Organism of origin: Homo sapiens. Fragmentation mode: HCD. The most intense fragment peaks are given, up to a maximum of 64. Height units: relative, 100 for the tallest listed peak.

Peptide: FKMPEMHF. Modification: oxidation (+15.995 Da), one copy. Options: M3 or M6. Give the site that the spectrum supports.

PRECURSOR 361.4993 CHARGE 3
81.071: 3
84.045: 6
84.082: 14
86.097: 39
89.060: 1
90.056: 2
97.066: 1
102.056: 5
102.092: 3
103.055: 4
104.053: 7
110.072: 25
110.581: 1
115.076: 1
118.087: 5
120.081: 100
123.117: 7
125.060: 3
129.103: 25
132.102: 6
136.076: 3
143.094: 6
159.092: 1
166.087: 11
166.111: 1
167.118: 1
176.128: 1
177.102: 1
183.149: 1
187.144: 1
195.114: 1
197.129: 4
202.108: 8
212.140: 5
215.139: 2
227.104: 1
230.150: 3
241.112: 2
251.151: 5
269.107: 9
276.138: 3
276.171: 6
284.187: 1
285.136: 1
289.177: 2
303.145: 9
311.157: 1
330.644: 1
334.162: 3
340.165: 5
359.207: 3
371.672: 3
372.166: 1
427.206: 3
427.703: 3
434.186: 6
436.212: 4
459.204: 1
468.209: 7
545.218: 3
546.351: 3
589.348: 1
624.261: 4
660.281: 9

The modification resides on M3; written in full, FKM(+15.99)PEMHF. The modification must be on M3, not on M6, to fit y5^2+ at 330.644, y3 at 434.186 and y5 at 660.281.

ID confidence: very high
Peak labels:
84.045  immonium E-H2O
84.082  immonium K-NH3
102.056  immonium E
104.053  immonium M
110.072  immonium H
120.081  immonium F
166.087  y1
227.104  PE internal
241.112  MH-CO internal
269.107  MH internal
276.138  KM(+15.99) internal
276.171  b2
285.136  y2-H2O
303.145  y2
330.644  y5^2+
340.165  precursor-CH4SO^3+
359.207  b3-CH4SO
434.186  y3
436.212  y7-CH4SO^2+
459.204  b7^2+
468.209  y7^2+
545.218  y4-H2O
660.281  y5